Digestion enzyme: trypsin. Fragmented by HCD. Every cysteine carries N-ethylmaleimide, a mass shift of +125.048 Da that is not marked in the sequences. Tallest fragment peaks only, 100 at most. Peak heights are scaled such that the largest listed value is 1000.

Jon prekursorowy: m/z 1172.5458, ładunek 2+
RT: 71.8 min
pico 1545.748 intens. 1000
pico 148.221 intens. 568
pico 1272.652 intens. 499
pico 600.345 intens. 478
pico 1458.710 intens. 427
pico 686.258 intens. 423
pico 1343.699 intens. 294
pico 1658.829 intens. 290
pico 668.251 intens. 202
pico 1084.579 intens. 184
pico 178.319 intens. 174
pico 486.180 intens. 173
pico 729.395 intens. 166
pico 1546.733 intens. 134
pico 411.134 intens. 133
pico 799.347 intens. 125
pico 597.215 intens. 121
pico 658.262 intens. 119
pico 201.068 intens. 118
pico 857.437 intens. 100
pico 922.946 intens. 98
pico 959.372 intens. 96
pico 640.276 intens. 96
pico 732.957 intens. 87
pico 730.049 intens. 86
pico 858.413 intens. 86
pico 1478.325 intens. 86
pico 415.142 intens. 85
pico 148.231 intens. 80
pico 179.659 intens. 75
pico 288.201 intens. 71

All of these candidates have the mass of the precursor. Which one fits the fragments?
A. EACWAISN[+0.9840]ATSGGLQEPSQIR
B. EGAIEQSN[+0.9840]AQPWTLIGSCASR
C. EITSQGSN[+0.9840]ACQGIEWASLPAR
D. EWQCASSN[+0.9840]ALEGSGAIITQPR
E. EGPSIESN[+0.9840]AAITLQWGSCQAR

A fits best. How many b and y ions match? 12 for A, 1 for B, 0 for C, 0 for D and 1 for E.

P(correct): 99%
Peaks accounted for:
288.201 y2
600.345 y5
729.395 y6
857.437 y7
1084.579 y10
1272.652 y12
1343.699 y13
1458.710 y14
1545.748 y15
1658.829 y16
686.258 b5
799.347 b6
411.134 b3-H2O
597.215 b4-H2O
668.251 b5-H2O
658.262 a5
415.142 int(CW)
486.180 int(ACW)